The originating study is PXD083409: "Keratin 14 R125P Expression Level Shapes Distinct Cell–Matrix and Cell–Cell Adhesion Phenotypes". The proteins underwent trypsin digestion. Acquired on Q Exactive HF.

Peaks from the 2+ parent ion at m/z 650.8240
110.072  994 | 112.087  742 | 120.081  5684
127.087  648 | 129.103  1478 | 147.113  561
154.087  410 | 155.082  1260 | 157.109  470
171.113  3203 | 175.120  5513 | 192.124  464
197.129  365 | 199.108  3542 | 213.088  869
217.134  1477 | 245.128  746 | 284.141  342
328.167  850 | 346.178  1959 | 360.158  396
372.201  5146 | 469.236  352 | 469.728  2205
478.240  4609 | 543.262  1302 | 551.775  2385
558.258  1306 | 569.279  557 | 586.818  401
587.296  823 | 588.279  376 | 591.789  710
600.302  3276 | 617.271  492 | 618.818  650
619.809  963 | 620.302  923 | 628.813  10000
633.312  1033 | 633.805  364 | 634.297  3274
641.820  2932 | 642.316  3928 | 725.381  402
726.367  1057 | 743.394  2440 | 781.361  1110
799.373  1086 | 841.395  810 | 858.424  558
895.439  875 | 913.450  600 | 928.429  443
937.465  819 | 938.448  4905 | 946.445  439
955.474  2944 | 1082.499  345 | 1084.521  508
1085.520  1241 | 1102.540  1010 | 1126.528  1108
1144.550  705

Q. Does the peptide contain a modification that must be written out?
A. Modifications to report: none.

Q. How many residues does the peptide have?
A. The peptide has 11 residues.

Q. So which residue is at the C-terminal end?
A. That is arginine (R).

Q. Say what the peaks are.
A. H immonium = 110.072, R-NH3 immonium = 112.087, F immonium = 120.081, y1-H2O = 157.109, a2 = 171.113, y1 = 175.120, b2 = 199.108, PD internal = 213.088, PF-CO internal = 217.134, PF internal = 245.128, b3-H2O = 328.167, b3 = 346.178, FPD internal = 360.158, y6 2+ = 372.201, y8-H2O 2+ = 469.236, y8-NH3 2+ = 469.728, y8 2+ = 478.240, y9-NH3 2+ = 543.262, y9 2+ = 551.775, b5 = 558.258, y10-NH3 2+ = 591.789, y10 2+ = 600.302, p-H2O 2+ = 641.820, p-NH3 2+ = 642.316, y6-H2O = 725.381, y6-NH3 = 726.367, y6 = 743.394, y7-NH3 = 841.395, y7 = 858.424, y8-H2O = 937.465, y8-NH3 = 938.448, y8 = 955.474, y9-NH3 = 1085.520, y9 = 1102.540, b10 = 1126.528

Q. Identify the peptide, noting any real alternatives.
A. TPFPDSSTHRR, probability 99%

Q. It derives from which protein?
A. Plasminogen activator inhibitor 1 (SERPINE1, P05121), residues 200 to 210.

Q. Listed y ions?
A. y1, y6, y7, y8, y9 and y10.

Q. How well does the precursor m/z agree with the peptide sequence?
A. The m/z calculates to 650.8233, so the error is +1.1 ppm.

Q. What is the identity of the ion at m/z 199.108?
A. Ion b2 is the peak at m/z 199.108: the first 2 residues (TP), charge 1+.